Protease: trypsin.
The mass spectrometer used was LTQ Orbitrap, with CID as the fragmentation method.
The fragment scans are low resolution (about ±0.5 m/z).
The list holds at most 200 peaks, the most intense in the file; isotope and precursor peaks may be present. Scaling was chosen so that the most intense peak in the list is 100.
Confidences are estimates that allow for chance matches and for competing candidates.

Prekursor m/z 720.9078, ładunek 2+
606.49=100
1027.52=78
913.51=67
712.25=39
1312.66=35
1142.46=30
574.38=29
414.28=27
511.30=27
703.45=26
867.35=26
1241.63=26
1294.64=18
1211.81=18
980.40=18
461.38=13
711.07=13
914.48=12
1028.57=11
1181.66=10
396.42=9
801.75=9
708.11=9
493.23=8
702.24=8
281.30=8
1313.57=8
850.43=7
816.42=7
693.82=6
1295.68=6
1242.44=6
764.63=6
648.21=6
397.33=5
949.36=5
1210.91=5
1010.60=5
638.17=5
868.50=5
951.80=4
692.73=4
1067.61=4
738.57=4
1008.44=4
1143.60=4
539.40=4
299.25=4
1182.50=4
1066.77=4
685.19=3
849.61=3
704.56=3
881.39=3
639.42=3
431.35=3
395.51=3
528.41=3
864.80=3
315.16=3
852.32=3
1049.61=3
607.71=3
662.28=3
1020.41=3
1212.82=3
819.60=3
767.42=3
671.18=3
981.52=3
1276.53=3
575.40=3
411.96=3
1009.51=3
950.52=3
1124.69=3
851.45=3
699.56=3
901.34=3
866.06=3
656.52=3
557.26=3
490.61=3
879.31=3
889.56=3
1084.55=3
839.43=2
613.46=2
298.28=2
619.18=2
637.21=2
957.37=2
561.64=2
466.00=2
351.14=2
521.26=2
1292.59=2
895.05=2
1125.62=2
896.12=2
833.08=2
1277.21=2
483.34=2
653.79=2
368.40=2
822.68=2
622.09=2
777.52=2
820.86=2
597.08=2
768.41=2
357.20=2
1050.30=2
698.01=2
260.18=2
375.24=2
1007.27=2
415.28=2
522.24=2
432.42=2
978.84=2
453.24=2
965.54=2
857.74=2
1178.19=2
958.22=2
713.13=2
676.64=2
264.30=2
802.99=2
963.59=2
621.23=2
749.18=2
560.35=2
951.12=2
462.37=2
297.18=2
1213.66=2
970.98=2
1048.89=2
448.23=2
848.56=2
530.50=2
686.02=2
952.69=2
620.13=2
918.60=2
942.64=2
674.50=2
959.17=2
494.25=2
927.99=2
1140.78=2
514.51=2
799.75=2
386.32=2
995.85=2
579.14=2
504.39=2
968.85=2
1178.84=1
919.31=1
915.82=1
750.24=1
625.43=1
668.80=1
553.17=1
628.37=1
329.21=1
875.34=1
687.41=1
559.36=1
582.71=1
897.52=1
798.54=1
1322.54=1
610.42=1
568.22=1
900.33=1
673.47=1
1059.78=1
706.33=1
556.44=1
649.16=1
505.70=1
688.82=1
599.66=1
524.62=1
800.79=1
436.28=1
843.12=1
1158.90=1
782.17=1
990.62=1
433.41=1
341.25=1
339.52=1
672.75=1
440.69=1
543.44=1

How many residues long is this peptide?
It contains 13 residues.

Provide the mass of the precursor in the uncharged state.
It is 1439.801 Da, since (m/z − 1.00728) × 2 gives that value.

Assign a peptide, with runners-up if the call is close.
KAVDNPLELSNLK
How sure: near certain

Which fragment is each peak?
1027.52 y9, 913.51 y8, 712.25 p-H2O^2, 1312.66 y12, 1142.46 y10, 574.38 y5, 414.28 b4, 511.30 b5-NH3, 703.45 y6, 867.35 b8, 1241.63 y11, 1294.64 b12, 980.40 b9, 461.38 y4, 914.48 y8 iso1, 1028.57 y9 iso1, 1181.66 b11, 396.42 b4-H2O, 281.30 b3-H2O, 1313.57 y12 iso1, 850.43 b8-NH3, 816.42 y7, 1242.44 y11 iso1, 868.50 b8 iso1, 1067.61 b10, 1143.60 y10 iso1, 299.25 b3, 1182.50 b11 iso1, 704.56 y6 iso1, 1049.61 b10-H2O, 981.52 b9 iso1, 575.40 y5 iso1, 851.45 b8-NH3 iso1, 557.26 y5-NH3, 357.20 y3-NH3, 415.28 b4 iso1, 462.37 y4 iso1